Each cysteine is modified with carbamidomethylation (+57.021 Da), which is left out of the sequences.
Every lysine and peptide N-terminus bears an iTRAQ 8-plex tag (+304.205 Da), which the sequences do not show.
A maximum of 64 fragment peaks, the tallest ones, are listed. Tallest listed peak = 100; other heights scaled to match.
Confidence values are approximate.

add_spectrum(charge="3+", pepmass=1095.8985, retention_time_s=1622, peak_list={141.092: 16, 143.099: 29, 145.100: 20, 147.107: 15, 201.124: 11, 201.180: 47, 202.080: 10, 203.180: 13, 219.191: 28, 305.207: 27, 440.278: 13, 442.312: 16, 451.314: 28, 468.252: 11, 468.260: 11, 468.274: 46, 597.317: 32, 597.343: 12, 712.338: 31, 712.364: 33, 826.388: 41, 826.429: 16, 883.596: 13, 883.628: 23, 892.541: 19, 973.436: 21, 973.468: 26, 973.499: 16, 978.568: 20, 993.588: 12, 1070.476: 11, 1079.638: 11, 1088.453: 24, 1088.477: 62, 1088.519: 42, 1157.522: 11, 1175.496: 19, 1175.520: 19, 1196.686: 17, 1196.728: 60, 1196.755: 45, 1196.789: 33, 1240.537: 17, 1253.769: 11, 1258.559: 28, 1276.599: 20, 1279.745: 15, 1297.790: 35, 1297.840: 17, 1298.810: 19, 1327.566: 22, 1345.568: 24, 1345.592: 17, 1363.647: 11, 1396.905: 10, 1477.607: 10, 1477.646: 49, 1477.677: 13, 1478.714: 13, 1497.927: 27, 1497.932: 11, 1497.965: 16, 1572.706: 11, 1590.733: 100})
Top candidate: YEDNFDSTSNLVVTVTPTDKK (99%)
PTMs: only the fixed ones | Formula: C124[13C]21H233N34[15N]3O48 | Intensity explained: 45% | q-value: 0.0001 | Measured neutral mass: 3284.674 Da
Ions assigned: {"b11": 1590.733, "b6": 1088.477, "b10": 1477.646, "b1": 468.274, "y5": 1196.755, "b4": 826.388, "y6": 1297.790, "b2": 597.317, "b3": 712.338, "b8-18": 1258.559, "y1": 451.314, "y8": 1497.927, "b5": 973.468, "y2": 883.628, "b7": 1175.520, "b9-18": 1345.592, "y2^2": 442.312, "a1": 440.278, "internal VT": 201.124, "b6-18": 1070.476, "b7-18": 1157.522, "b11-18": 1572.706}

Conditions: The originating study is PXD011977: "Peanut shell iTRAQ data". Biological source: Arachis hypogaea. Sample conditions: run type: fraction series; material: shell; extract: high-pH reversed-phase peptide fraction; itraq channels: mixed treatment conditions. For digestion, trypsin was used. The peptides were measured on TripleTOF 5600.